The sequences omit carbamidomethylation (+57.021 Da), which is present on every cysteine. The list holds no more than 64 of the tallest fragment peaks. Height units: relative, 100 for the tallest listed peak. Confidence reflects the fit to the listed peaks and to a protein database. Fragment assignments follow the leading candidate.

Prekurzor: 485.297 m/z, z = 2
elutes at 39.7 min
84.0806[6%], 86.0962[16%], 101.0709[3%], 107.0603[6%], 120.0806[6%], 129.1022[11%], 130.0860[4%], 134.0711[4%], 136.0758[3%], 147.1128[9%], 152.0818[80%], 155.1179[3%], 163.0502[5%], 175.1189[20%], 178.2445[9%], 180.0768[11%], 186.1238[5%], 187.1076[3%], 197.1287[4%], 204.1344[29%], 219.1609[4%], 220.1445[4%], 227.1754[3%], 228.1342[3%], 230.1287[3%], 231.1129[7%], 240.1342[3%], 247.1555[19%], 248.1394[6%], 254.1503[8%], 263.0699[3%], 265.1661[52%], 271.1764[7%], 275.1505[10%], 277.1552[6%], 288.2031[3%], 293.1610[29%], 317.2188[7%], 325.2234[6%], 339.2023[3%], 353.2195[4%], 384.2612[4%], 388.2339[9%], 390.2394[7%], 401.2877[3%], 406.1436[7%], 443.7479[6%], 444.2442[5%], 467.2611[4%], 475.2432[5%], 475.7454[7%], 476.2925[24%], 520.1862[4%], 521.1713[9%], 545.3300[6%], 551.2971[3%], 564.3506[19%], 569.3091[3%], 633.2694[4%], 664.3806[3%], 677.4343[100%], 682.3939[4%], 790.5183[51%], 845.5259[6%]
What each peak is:
| m/z | ion |
|---|---|
| 86.0962 | imm L/I |
| 136.0758 | imm Y |
| 152.0818 | a1 |
| 175.1189 | y1 |
| 180.0768 | b1 |
| 227.1754 | internal-IL |
| 265.1661 | a2 |
| 271.1764 | y2-NH3 |
| 275.1505 | b2-H2O |
| 277.1552 | internal-LY |
| 288.2031 | y2 |
| 293.1610 | b2 |
| 384.2612 | y3-NH3 |
| 388.2339 | b3-H2O |
| 390.2394 | internal-ILY |
| 401.2877 | y3 |
| 476.2925 | prec-H2O²⁺ |
| 551.2971 | b4-H2O |
| 564.3506 | y4 |
| 569.3091 | b4 |
| 664.3806 | b5-H2O |
| 677.4343 | y5 |
| 682.3939 | b5 |
| 790.5183 | y6 |
Peptide candidates:
1. [+42.0106]-HILYIIR (confidence 0.85)
2. other (confidence 0.15)
Matched intensity: 66% | Stretches of unproven order: none

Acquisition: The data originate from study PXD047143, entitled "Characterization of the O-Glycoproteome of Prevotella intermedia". The analysed material came from Prevotella intermedia ATCC 25611 = DSM 20706. Conditions of this sample: strain: ATCC 25611. Peptides were produced with trypsin as the protease. MS instrument: Orbitrap Fusion Lumos.